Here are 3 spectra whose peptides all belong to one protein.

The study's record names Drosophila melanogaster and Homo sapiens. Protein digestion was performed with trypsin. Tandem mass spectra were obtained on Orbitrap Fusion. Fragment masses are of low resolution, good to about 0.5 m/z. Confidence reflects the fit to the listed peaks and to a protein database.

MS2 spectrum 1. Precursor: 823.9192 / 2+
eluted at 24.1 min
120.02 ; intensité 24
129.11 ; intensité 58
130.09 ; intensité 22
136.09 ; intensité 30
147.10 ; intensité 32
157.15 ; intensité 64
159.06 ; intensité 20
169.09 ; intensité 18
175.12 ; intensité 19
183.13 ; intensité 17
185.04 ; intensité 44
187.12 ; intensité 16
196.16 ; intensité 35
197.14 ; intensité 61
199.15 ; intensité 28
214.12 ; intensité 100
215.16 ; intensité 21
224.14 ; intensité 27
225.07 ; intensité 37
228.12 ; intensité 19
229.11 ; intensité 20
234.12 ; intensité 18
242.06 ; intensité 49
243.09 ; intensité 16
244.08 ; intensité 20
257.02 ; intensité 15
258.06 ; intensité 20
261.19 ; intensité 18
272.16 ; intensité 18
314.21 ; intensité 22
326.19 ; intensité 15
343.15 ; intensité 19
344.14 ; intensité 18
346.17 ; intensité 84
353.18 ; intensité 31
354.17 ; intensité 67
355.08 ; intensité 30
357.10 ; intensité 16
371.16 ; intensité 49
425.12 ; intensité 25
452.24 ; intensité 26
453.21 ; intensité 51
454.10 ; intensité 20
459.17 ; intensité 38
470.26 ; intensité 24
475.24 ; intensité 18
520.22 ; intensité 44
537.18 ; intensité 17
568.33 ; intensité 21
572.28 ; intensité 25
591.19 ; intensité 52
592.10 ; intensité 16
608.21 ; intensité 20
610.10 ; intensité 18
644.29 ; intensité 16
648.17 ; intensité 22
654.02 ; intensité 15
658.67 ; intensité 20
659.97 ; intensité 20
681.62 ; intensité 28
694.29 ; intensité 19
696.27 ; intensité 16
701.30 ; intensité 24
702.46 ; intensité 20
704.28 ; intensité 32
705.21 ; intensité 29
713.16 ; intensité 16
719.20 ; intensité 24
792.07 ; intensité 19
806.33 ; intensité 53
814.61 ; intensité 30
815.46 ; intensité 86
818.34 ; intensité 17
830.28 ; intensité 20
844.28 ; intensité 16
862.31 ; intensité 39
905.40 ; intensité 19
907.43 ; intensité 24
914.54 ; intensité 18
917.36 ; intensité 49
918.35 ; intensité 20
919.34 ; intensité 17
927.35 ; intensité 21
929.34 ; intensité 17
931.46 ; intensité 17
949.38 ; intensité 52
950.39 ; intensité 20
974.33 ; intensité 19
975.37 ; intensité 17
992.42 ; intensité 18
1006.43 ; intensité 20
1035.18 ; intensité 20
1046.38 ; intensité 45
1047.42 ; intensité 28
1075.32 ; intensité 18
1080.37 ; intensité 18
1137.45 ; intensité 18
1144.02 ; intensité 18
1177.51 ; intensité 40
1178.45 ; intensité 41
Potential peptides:
#1 QIEVMESEELIAQK, probability 99%
Peak annotations:
147.10  y1
346.17  y3
572.28  y5
701.30  y6
830.28  y7
917.36  y8
1046.38  y9
1177.51  y10
242.06  b2
371.16  b3
470.26  b4
1075.32  b9
129.11  y1-H2O
258.06  y2-NH3
224.14  b2-H2O
225.07  b2-NH3
353.18  b3-H2O
354.17  b3-NH3
452.24  b4-H2O
453.21  b4-NH3
713.16  b6-NH3
929.34  b8-NH3
214.12  a2
343.15  a3
459.17  y4 or y8^2
454.10  b4-NH3 M+1
918.35  y8 M+1
1047.42  y9 M+1

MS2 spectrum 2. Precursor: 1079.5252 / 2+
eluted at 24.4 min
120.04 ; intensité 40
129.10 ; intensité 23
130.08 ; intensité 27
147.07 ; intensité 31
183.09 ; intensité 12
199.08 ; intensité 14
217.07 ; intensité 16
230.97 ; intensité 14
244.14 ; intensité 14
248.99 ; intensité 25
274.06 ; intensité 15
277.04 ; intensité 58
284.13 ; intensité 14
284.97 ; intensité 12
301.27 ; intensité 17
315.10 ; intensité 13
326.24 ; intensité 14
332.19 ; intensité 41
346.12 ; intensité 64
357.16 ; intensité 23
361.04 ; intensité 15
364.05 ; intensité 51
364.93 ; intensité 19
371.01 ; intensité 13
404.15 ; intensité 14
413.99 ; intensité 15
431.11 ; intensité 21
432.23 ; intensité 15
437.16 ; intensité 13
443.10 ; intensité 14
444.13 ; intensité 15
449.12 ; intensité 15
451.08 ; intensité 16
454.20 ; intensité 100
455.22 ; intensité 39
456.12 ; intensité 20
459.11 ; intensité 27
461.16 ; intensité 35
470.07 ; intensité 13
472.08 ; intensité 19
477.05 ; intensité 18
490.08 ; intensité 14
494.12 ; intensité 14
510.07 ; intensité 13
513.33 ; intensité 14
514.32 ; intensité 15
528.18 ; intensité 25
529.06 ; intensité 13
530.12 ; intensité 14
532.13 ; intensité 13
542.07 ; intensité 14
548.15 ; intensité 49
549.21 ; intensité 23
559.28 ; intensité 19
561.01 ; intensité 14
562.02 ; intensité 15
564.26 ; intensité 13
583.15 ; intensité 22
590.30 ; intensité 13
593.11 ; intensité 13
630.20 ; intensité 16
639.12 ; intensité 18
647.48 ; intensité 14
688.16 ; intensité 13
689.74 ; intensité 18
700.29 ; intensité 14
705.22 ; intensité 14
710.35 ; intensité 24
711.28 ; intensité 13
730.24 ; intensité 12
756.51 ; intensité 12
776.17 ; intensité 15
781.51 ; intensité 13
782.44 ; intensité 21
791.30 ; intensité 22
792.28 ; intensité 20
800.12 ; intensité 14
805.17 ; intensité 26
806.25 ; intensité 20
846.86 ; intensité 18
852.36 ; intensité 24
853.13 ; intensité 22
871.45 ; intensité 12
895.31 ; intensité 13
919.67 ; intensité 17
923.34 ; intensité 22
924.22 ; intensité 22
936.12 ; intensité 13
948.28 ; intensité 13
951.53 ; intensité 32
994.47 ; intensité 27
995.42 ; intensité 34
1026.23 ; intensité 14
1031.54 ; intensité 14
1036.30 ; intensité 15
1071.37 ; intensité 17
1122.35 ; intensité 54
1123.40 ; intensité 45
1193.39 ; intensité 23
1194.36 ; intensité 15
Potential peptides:
#1 SADDATGSSC[+57.0215]LVAAAAAGQPPIK, probability 99%
Peak annotations:
147.07  y1
357.16  y3
454.20  y4
710.35  y7
781.51  y8
852.36  y9
923.34  y10
994.47  y11
274.06  b3
561.01  b6
705.22  b8
437.16  y4-NH3
564.26  y5-H2O
371.01  b4-H2O
361.04  a4
924.22  a10
455.22  y4 M+1
711.28  y7 M+1

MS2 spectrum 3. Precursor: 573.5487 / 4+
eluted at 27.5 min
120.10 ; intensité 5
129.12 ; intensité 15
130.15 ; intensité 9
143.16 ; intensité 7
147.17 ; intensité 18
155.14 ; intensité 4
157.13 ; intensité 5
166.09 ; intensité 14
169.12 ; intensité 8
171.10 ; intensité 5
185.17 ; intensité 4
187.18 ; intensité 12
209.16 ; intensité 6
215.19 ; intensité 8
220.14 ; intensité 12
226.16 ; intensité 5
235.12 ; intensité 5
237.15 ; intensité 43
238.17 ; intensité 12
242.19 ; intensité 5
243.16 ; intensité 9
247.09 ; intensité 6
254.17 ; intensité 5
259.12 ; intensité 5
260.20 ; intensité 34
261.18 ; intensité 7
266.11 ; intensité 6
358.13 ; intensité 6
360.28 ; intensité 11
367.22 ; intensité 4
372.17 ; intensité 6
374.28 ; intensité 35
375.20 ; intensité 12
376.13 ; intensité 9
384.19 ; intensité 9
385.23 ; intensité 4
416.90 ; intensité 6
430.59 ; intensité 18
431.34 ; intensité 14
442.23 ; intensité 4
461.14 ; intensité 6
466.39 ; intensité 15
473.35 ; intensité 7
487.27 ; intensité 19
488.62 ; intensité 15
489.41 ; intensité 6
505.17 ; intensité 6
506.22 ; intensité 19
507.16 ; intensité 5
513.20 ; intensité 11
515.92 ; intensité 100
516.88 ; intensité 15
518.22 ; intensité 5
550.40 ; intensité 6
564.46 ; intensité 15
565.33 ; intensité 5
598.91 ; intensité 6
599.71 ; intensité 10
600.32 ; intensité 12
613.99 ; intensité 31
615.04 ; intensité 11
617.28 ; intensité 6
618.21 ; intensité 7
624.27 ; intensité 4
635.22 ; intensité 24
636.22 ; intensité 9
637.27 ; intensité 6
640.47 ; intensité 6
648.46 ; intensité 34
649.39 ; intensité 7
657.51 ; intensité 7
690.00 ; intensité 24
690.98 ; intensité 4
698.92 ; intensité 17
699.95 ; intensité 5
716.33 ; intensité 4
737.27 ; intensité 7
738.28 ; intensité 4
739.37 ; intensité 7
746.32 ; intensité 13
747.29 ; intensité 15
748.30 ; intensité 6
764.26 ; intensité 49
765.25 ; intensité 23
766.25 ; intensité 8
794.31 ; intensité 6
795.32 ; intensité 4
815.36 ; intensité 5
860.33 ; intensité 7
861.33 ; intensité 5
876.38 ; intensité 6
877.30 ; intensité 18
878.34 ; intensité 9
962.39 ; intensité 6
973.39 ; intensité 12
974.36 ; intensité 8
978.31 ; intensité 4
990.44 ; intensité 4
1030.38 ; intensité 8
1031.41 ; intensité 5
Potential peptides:
#1 VHFEPHLIGPVSTLEEMDIK, probability 99%
Peak annotations:
147.17  y1
260.20  y2
375.20  y3
506.22  y4
635.22  y5
764.26  y6
877.30  y7
716.33  y13^2
237.15  b2
384.19  b3
513.20  b4
747.29  b6
374.28  b6^2
430.59  b7^2
973.39  b8
487.27  b8^2
515.92  b9^2
564.46  b10^2
613.99  b11^2
129.12  y1-H2O
243.16  y2-NH3
358.13  y3-NH3
617.28  y5-H2O
618.21  y5-NH3
746.32  y6-H2O
648.46  b12-H2O^2
698.92  b13-H2O^2
209.16  a2
120.10  imm F
507.16  y4 M+1
636.22  y5 M+1
748.30  b6 M+1
765.25  y6 M+1
878.34  y7 M+1
974.36  b8 M+1

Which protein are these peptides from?
E3 ubiquitin-protein ligase Bre1 (Bre1, Q9VRP9, Drosophila melanogaster).

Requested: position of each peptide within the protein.
SADDATGSSCLVAAAAAGQPPIK (5-27), VHFEPHLIGPVSTLEEMDIK (29-48), QIEVMESEELIAQK (435-448).

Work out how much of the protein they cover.
The sequence coverage is 57 of 1044 residues, equal to 5%.